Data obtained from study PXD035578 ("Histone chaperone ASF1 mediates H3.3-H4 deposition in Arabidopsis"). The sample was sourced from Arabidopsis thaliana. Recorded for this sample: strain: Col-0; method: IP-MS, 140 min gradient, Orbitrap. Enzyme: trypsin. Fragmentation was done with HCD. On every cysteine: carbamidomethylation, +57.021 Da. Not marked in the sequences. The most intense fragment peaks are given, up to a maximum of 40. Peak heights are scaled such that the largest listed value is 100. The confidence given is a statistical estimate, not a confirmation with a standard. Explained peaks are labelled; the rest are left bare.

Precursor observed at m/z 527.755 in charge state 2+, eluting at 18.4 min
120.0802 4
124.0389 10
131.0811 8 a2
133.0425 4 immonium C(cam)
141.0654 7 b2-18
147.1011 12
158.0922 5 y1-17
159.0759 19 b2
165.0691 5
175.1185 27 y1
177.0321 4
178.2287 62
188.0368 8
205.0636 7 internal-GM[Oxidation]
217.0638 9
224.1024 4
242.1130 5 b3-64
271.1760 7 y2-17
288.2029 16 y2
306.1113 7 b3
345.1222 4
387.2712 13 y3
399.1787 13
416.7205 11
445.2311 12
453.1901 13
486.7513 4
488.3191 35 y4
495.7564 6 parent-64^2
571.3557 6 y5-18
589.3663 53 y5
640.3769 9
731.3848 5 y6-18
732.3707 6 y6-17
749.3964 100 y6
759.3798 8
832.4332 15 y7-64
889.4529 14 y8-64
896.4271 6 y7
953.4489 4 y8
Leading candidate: TGM[Oxidation]CTTVLR
Match confidence: firm
Modifications: oxidation on M3
Calculated mass: 1053.4947 Da
Intensity explained: 66%
Measured neutral mass: 1053.495 Da
Stretches of unproven order: none